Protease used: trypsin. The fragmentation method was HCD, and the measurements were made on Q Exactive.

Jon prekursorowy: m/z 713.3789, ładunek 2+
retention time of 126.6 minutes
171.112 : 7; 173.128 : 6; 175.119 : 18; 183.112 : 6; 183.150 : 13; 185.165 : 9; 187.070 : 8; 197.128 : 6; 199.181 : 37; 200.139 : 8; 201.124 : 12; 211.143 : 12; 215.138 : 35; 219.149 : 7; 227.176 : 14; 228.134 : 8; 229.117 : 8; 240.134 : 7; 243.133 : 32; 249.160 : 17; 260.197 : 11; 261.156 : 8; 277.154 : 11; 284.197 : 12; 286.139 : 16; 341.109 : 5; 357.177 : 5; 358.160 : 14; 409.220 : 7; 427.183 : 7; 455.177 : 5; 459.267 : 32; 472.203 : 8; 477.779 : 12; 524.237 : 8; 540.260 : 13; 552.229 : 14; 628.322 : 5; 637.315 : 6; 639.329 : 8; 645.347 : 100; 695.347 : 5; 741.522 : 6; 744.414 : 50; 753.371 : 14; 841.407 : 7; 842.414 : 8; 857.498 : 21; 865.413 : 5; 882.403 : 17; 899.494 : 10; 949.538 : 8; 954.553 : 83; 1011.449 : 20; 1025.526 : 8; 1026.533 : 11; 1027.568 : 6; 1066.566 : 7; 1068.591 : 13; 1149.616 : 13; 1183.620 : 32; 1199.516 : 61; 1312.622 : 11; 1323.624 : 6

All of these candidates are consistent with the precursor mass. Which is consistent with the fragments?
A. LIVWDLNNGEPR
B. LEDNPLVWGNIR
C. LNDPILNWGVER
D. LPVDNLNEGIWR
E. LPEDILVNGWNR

Answer B: LEDNPLVWGNIR. Totals of matched b and y ions: 3 for A, 12 for B, 2 for C, 2 for D and 2 for E.

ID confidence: 99%
Marked peaks:
  175.119 y1
  183.150 internal PL-CO
  200.139 internal NI-CO
  211.143 internal PL
  215.138 a2
  228.134 internal NI
  243.133 b2
  358.160 b3
  455.177 b4-NH3
  459.267 y4
  472.203 b4
  477.779 y8(2+)
  552.229 b5-NH3
  628.322 y5-NH3
  645.347 y5
  744.414 y6
  857.498 y7
  954.553 y8
  1068.591 y9
  1183.620 y10